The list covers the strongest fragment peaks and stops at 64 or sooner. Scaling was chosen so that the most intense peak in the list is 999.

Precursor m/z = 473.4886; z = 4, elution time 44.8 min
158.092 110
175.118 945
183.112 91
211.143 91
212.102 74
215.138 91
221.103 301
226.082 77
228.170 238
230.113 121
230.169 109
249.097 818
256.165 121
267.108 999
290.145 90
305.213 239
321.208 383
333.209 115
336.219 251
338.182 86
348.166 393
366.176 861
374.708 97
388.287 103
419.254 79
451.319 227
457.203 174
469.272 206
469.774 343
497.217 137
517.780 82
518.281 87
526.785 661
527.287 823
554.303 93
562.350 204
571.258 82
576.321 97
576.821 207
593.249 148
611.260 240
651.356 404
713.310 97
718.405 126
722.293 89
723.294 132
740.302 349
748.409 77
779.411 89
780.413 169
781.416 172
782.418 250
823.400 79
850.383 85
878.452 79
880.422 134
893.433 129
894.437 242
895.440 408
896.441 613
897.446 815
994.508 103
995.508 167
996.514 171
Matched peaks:
m/z 175.118: y1 +R
m/z 290.145: y2 +D
m/z 469.272: y5^2+ +TNK(tmtpro)
m/z 526.785: y6^2+ +D
m/z 576.321: y7^2+ +V
m/z 267.108: b2 +EH
m/z 366.176: b3 +V
m/z 497.217: b4 +M
m/z 611.260: b5 +N
m/z 740.302: b6 +E
m/z 158.092: y1-17
m/z 517.780: y6-18^2+
m/z 249.097: b2-18
m/z 348.166: b3-18
m/z 593.249: b5-18
m/z 722.293: b6-18
m/z 338.182: a3
m/z 305.213: tag ion
m/z 518.281: y6-18^2+ isotope
m/z 527.287: y6^2+ isotope
Call: EHVMNEVDTNK(tmtpro)DR
Probability correct: 99%
Modifications: a TMTpro tag on K11
Error: +1.4 ppm
Explained intensity: 48%
From protein: Nucleobindin-2 (NUCB2, P80303)

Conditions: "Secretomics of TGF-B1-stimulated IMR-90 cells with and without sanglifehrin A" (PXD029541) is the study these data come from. The biological source of the sample is Homo sapiens. Conditions of this sample: strain: IMR-90; material: lung fibroblast culture supernatant (secretome); method: TMT multiplexed, Orbitrap Fusion Lumos; extract: tryptic peptides. The digesting enzyme was trypsin.